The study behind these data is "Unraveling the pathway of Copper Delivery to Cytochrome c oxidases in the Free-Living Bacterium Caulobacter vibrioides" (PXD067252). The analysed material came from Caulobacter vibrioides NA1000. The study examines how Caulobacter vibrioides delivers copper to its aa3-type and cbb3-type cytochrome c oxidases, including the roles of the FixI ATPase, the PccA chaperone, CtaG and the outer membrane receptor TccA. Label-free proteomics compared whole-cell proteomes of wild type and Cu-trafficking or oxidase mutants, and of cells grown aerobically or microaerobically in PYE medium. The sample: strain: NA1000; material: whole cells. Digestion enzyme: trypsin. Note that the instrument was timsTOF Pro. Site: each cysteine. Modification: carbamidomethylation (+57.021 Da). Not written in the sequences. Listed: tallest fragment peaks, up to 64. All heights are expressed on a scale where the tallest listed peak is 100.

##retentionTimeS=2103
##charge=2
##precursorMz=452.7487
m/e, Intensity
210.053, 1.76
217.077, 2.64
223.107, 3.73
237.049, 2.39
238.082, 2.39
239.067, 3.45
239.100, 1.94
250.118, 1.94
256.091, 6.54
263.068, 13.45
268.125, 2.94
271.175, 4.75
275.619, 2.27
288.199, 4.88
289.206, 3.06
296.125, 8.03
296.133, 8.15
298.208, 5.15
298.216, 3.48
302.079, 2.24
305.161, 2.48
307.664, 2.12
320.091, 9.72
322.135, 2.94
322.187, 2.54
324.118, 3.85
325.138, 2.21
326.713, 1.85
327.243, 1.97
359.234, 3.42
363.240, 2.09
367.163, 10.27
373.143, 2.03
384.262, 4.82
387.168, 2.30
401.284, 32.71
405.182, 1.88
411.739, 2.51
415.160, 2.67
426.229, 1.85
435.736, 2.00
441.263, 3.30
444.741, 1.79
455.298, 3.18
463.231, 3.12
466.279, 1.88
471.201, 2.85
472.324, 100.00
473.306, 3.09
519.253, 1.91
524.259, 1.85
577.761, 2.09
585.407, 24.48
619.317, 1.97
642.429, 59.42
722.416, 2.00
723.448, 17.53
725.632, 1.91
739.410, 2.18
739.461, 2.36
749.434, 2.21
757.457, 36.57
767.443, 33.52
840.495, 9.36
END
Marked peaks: y3 +LLR = 401.284, y4 +A = 472.324, y5 +L = 585.407, y6 +G = 642.429, y7 +D = 757.457, b2 +M[Oxidation]D = 263.068, b3 +G = 320.091, y2-NH3 = 271.175, y3-NH3 = 384.262, y4-NH3 = 455.298, b3-CH4SO = 256.091, b3-H2O = 302.079, b4-H2O = 415.160
Sequence: M[Oxidation]DGLALLR
Chance of being right: 0.99
Alternative assignments: none close
Elemental formula: C38H69N11O12S
Calculated mass: 903.4848 Da
Matched intensity: 60%
Bonds covered: 5 of 7
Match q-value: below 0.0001
Protein match: Chemotaxis receiver domain protein cheYII (CCNA_00446, A0A0H3C4P3)
Location: 64-71
Protein's organism: Caulobacter vibrioides
Order taken from the database: L6-R8